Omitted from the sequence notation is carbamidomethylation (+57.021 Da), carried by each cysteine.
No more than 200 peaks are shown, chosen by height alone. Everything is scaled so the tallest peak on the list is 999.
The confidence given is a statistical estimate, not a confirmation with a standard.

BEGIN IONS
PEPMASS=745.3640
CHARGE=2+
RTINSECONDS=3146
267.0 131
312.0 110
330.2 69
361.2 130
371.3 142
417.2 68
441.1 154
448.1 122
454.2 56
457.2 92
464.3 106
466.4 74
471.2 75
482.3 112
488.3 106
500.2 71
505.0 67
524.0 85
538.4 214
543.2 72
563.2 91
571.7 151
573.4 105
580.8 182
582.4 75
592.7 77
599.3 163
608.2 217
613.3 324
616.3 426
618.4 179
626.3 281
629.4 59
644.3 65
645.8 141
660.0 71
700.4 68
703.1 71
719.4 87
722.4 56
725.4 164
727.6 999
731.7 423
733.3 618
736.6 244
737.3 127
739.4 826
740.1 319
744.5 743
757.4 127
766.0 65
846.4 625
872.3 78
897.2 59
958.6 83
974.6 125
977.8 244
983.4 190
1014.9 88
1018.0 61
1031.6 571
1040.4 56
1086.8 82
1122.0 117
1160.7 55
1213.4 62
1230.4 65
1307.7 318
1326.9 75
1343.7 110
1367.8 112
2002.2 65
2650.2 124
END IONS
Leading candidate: EEAEGQLDEQTIK, probability 0.99
Elemental formula: C61H100N16O27
Precursor mass error: +12.8 ppm
Explained intensity: 42%
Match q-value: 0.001
Species: Desulfonema magnum
Ion assignments:
361.2 → y3
618.4 → y5
733.3 → y6
846.4 → y7
974.6 → y8
1031.6 → y9
1160.7 → y10
580.8 → y10++
616.3 → y11++
330.2 → b3
644.3 → b6
757.4 → b7
872.3 → b8
1230.4 → b11
471.2 → y4-H2O
571.7 → y10-H2O++
312.0 → b3-H2O
441.1 → b4-H2O
626.3 → b6-H2O
739.4 → b7-H2O
983.4 → b9-H2O
1343.7 → b12 or y12-NH3
736.6 → precursor-H2O++

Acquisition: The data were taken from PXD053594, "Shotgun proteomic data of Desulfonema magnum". The specimen is from Desulfonema magnum str. Montpellier. Sample conditions: material: cells; medium: 3-phenylpropanoate; extract: whole-cell lysate, in-solution tryptic digest (shotgun). Enzyme used for proteolysis: trypsin. Analysis was carried out on Bruker Daltonics amaZon series. Expect fragment mass errors of up to 0.5 m/z.